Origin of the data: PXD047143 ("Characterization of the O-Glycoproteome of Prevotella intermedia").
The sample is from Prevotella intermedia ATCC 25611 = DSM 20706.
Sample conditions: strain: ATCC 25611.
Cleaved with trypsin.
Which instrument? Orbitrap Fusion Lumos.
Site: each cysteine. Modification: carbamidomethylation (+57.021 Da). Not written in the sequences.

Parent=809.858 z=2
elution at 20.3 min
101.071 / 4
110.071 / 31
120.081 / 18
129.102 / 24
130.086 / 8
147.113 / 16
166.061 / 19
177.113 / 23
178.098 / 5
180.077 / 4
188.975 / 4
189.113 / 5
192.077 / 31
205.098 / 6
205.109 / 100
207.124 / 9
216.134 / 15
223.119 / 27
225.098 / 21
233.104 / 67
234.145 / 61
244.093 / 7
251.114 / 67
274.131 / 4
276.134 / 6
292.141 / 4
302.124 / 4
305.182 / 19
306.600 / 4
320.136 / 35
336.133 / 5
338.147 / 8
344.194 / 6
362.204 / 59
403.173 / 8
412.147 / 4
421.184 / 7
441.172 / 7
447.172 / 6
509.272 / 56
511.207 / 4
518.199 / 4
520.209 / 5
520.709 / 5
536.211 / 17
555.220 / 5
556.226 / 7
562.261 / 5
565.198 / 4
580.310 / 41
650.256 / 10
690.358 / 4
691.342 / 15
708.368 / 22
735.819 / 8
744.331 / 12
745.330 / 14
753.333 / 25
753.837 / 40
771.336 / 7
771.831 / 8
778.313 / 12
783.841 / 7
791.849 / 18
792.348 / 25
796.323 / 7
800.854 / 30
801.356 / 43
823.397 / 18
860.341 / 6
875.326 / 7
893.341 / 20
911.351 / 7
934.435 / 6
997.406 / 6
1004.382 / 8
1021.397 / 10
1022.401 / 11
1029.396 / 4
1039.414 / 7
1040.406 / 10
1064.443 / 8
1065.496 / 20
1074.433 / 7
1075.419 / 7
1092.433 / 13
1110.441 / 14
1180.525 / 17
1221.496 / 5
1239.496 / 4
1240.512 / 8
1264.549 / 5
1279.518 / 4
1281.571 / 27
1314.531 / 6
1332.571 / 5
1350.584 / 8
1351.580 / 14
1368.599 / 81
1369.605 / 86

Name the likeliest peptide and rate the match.
[Acetyl]-AHSTDNQDQAFGASK
P(correct): 85%
Runners-up: other, 15%

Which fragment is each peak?
1369.605 y(13) iso1; 1368.599 y(13); 251.114 b(2); 233.104 b(2)-H2O; 234.145 y(2); 362.204 y(4); 509.272 y(5); 801.356 p-H2O++ iso1; 580.310 y(6); 753.837 y(14)++ iso1; 320.136 b(3)-H2O; 110.071 immonium H; 800.854 p-H2O++; 1281.571 y(12); 223.119 a(2); 753.333 y(14)++; 129.102 y(1)-H2O; 708.368 y(7); 225.098 int(HS); 893.341 b(8)-H2O; 1065.496 y(10); 305.182 y(3); 823.397 y(8); 120.081 immonium F; 1180.525 y(11); 536.211 b(5)-H2O; 147.113 y(1); 691.342 y(7)-NH3; 216.134 y(2)-H2O; 1110.441 b(10); 1351.580 y(13)-NH3; 1092.433 b(10)-H2O; 744.331 y(14)-H2O++; 778.313 b(7)-H2O; 1022.401 b(9)-H2O iso1; 650.256 b(6)-H2O; 1021.397 b(9)-H2O; 130.086 y(1)-NH3; 1350.584 y(13)-H2O; 338.147 b(3); 441.172 int(HSTD); 796.323 b(7); 1039.414 b(9); 911.351 b(8); 244.093 int(QD); 421.184 b(4)-H2O; 276.134 int(AFG); 1314.531 b(12); 344.194 y(4)-H2O; 447.172 b(8)-H2O++; 205.098 int(FG); 934.435 y(9)-NH3; 520.709 b(9)++ iso1; 1264.549 y(12)-NH3; 520.209 b(9)++; 1239.496 b(11)-H2O; 101.071 immonium Q; 511.207 b(9)-H2O++; 690.358 y(7)-H2O

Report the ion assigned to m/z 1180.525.
The ion y(11) gives the peak at m/z 1180.525; it corresponds to the last 11 residues (DNQDQAFGASK), charge 1+.

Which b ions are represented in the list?
b2, b3, b7, b8, b9, b10 and b12.

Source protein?
Trypsin (CTI16_05770, A0AAJ3RKW2), residues 676 to 690 (shared; other genes: 3).

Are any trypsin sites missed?
No missed cleavages.